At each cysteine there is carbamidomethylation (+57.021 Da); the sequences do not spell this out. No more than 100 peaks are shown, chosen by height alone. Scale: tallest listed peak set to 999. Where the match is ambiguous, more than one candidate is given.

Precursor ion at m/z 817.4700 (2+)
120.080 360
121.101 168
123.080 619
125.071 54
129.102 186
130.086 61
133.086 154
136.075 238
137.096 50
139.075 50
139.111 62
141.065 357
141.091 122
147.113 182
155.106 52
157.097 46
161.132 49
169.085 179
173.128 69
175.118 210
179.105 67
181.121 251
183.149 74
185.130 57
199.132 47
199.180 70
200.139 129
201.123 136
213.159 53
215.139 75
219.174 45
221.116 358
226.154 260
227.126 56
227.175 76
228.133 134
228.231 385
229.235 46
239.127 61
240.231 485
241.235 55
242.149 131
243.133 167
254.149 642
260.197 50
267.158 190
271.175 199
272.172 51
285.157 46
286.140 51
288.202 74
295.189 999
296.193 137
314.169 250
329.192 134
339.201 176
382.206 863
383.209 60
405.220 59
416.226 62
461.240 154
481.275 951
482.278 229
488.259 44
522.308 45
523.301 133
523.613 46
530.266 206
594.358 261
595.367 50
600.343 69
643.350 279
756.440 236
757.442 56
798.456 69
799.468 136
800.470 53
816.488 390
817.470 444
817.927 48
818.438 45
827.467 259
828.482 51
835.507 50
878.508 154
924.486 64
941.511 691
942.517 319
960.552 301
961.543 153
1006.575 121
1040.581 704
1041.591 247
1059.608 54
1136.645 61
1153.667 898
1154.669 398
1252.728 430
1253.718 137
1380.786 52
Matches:
1. [+43.0058]-PLQVLVNAIINSGPR [99%]
Mods: carbamylation on the N-terminus
Molecular formula: C72H124N22O21
Calculated mass: 1632.9311 Da
Matched intensity: 53%
Organism: Homo sapiens
Precursor neutral mass: 1632.925 Da
Explained peaks:
b1 141.065
y1 175.118
internal AI 185.130
internal II-CO 199.180
internal QV-CO 200.139
internal VL 213.159
a2 226.154
internal II 227.175
internal QV 228.133
internal LQ 242.149
b2 254.149
y2 272.172
internal VNA 285.157
y3 329.192
b3 382.206
b3 isotope 383.209
y4 416.226
b4 481.275
b4 isotope 482.278
y5 530.266
b5 594.358
b5 isotope 595.367
y6 643.350
y7 756.440
y7 isotope 757.442
parent++ 817.470
y8 827.467
b8 878.508
y9-NH3 924.486
y9 941.511
y9 isotope 942.517
y10 1040.581
y10 isotope 1041.591
y11-NH3 1136.645
y11 1153.667
y11 isotope 1154.669
y12 1252.728
y13 1380.786

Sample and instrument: Sampled organism(s): Homo sapiens. The sample: run type: fraction series; strain: HEK293; material: cells; dose: 1 mg peptide; fraction: 03. Fragmentation mode: HCD.